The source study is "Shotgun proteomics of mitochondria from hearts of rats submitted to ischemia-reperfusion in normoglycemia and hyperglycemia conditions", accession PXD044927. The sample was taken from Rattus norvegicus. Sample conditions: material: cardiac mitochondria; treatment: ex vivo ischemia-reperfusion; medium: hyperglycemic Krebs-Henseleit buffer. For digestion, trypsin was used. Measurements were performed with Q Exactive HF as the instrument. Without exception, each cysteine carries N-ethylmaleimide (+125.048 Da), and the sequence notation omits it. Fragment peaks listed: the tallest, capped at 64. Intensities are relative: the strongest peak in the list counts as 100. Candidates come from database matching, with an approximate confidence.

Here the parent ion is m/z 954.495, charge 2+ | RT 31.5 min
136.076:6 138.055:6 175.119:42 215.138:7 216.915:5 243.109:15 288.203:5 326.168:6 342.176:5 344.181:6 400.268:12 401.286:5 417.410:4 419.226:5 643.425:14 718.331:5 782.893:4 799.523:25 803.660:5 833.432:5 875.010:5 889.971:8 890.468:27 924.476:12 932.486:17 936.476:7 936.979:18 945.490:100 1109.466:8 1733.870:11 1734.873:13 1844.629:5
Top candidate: ELTYQTEEDRKNLLR
Match probability: 0.50
Also possible: ELTYQTEEDRKNILR, 0.50
Mass alone cannot separate the I and L versions.
Peak identities, assuming the first:
175.119	y1+
288.203	y2+
401.286	y3+
643.425	y5+
799.523	y6+
833.432	y13++
889.971	y14++
344.181	b3+
1109.466	b9+
1733.870	b14+
326.168	b3-H2O+
215.138	a2+
945.490	precursor-H2O++
136.076	immonium Y
1734.873	b14+ M+1